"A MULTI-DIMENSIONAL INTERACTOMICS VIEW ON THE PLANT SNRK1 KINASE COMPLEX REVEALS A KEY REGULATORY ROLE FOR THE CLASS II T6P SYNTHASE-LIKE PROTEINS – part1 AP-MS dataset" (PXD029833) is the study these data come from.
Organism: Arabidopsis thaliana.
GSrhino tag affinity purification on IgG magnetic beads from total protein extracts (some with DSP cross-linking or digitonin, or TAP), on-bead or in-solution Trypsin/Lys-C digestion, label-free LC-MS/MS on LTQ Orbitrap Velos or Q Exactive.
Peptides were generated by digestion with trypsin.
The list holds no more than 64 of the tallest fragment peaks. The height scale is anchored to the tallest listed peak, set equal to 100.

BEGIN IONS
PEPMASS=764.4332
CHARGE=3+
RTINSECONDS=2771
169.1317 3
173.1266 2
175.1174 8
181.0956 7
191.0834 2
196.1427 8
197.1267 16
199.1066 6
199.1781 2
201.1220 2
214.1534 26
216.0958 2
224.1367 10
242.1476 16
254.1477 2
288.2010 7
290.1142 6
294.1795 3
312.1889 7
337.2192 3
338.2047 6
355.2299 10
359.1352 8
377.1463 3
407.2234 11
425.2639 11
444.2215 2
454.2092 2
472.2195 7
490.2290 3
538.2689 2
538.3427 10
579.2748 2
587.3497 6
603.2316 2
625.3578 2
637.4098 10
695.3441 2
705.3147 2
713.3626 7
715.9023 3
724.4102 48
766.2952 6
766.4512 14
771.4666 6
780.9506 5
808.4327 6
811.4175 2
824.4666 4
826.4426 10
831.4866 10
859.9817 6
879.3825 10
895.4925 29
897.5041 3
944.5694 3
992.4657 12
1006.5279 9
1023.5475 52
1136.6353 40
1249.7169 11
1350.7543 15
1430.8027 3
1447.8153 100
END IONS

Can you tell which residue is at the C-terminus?
That is arginine (R).

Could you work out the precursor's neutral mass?
Using (m/z − 1.00728) × 3, the mass is 2290.278 Da.

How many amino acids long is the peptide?
20 residues in total.

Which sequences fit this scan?
QLISMASLPTLLQEEVLHLR (prob. 99%)

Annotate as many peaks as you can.
1447.82 y12; 1023.55 y8; 724.41 y12++; 1136.64 y9; 895.49 y7; 214.15 a2; 242.15 b2; 1350.75 y11; 766.45 y6; 1249.72 y10; 826.44 b8-H2O; 538.34 y4; 355.23 b3; 637.41 y5; 224.14 b2-H2O; 1006.53 y8-NH3; 175.12 y1; 181.10 int. PT-H2O; 312.19 int. LPT; 713.36 b7-H2O; 288.20 y2; 338.20 b3-NH3; 199.11 int. PT; 859.98 y15++; 290.11 int. SMA; 780.95 y13++; 824.47 y14++; 337.22 b3-H2O; 294.18 int. LPT-H2O; 1430.80 y12-NH3; 377.15 int. SMAS; 715.90 y12-NH3++; 625.36 y10++; 201.12 int. IS; 173.13 int. IS-CO